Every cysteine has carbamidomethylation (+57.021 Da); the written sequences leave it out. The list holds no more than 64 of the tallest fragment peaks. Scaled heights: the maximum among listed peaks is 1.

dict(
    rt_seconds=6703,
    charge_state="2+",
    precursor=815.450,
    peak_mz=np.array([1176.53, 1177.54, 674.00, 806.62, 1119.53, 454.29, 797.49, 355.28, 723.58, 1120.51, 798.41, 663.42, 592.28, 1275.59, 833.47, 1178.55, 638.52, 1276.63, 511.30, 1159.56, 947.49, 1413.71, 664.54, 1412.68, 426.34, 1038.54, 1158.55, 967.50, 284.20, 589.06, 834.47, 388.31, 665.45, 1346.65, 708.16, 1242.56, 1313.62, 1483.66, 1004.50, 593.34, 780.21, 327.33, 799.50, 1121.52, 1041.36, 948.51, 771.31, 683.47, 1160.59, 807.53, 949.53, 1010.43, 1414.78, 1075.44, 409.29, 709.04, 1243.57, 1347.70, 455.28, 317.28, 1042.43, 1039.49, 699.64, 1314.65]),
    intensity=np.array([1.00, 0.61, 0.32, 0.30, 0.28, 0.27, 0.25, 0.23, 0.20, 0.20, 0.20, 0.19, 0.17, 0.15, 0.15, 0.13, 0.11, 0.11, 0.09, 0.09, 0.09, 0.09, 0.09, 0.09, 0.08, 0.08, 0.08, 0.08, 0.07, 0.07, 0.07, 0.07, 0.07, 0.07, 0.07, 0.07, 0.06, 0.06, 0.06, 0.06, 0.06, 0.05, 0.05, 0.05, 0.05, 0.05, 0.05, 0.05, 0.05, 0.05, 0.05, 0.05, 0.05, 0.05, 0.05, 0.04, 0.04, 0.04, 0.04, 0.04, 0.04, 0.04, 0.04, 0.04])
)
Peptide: ALVAVGN[Deamidated]GNGLAGFAVAK
Reliability: 85%
Not ruled out: ALVAVGNGN[Deamidated]GLAGFAVAK (10%)
These differ only in where the modification sits.
Chemical formula: C73H120N20O22
Monoisotopic mass: 1628.8886 Da
Matched intensity: 84%
Cleavages seen: 14 of 17
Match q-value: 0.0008
Neutral mass: 1628.885 Da
Order not shown by the fragments: A1-L2, G10-L11, G13-F14
Marked peaks under the best match: 1176.53 (y13), 1177.54 (y13 13C), 674.00 (y15++), 806.62 (p-H2O++), 1119.53 (y12), 454.29 (b5), 797.49 (b9), 355.28 (b4), 723.58 (y16++), 1120.51 (y12 13C), 663.42 (y7), 592.28 (y6), 1275.59 (y14), 833.47 (y9), 638.52 (y14++), 1276.63 (y14 13C), 511.30 (b6), 1159.56 (y13-NH3), 947.49 (y10), 1413.71 (b16 13C), 664.54 (y7 13C), 1412.68 (b16), 426.34 (a5), 1038.54 (b12), 1158.55 (y13-H2O), 967.50 (b11), 284.20 (b3), 834.47 (y9 13C), 388.31 (y4), 1346.65 (y15), 1242.56 (b14), 1313.62 (b15), 1483.66 (b17), 1004.50 (y11), 593.34 (y6 13C), 327.33 (a4), 948.51 (y10 13C), 683.47 (b8), 1160.59 (y13-NH3 13C), 1243.57 (b14 13C), 1347.70 (y15 13C), 455.28 (b5 13C), 317.28 (y3), 1039.49 (b12 13C), 1314.65 (b15 13C)

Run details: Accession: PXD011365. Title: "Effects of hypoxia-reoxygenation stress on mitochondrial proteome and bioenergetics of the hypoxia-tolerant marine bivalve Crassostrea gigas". Derived from Magallana gigas. Sample details: material: gill mitochondria; extract: phosphoprotein-enriched mitochondrial proteins. Digestion was done with trypsin. Fragmentation: CID. Fragment tolerance: 0.5 m/z.